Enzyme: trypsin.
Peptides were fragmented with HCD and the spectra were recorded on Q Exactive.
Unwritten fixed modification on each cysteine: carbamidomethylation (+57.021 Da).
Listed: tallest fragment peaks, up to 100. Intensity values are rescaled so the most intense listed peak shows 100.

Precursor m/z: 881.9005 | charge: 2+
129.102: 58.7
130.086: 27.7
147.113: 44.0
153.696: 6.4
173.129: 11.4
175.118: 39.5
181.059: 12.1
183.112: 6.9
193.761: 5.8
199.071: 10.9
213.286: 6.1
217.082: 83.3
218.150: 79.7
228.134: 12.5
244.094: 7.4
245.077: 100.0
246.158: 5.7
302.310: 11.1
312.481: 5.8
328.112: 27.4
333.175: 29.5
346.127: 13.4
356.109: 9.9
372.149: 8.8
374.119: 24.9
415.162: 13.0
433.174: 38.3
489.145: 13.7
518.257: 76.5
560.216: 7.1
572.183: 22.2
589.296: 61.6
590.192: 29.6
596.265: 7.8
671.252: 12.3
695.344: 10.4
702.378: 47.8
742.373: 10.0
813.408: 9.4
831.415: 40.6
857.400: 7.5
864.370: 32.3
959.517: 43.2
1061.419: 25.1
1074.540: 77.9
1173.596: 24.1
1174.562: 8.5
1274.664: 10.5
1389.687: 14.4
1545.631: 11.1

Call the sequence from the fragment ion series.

The precursor m/z of 881.9005 at charge 2+ translates to a neutral mass of 1761.786 Da.

For the y series, read from the C-terminus and start from water plus a proton (19.018):
y1 147.113: +128.095 = K
y2 218.150: +71.037 = A
y3 333.175: +115.025 = D
y5 518.257: +185.082 = possibly A + N, or G + Q (order not shown)
y6 589.296: +71.039 = A
y7 702.378: +113.082 = L/I
y8 831.415: +129.037 = E
y9 959.517: +128.102 = K
y10 1074.540: +115.023 = D
y11 1173.596: +99.056 = V
y12 1274.664: +101.068 = T
y13 1389.687: +115.023 = D
Subtract the last y ion from the whole peptide (MH+): 373.11 = a stretch that the mass alone does not identify

Take a proton (1.007) as the start and read the b series from the N-terminus:
b2 245.077: +244.070 = possibly D + E, or M(+15.99) + P (order not shown)
b3 374.119: +129.042 = E
b4 489.145: +115.026 = D
b5 590.192: +101.047 = T
b? 1061.419: +471.227 = a stretch that the mass alone does not identify
b? 1545.631: +484.212 = a stretch that the mass alone does not identify
Interval from the last b ion to the full peptide (MH+ less H2O): 199.15 = a stretch that the mass alone does not identify

What the steps support is (244.070 Da)EDTVDKELA(185.082 Da)DAK; they leave the rest open. I and L are not distinguished.

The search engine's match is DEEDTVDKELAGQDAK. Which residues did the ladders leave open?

DE accounts for the 244.070 gap (calc. 244.070).
GQ accounts for the 185.082 gap (calc. 185.080).
The whole peptide comes to 1761.790 Da, against 1761.786 measured.

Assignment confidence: 0.99
Annotation:
| m/z | ion |
|---|---|
| 245.077 | b2 |
| 217.082 | a2 |
| 218.150 | y2 |
| 1074.540 | y10 |
| 518.257 | y5 |
| 589.296 | y6 |
| 129.102 | y1-H2O |
| 702.378 | y7 |
| 147.113 | y1 |
| 959.517 | y9 |
| 831.415 | y8 |
| 590.192 | b5 |
| 333.175 | y3 |
| 130.086 | y1-NH3 |
| 1061.419 | b9 |
| 374.119 | b3 |
| 1173.596 | y11 |
| 572.183 | b5-H2O |
| 1389.687 | y13 |
| 489.145 | b4 |
| 346.127 | a3 |
| 671.252 | b6-H2O |
| 1545.631 | b14 |
| 1274.664 | y12 |
| 695.344 | y13(2+) |
| 356.109 | b3-H2O |
| 813.408 | y8-H2O |
| 372.149 | internal-AGQD |
| 244.094 | internal-QD |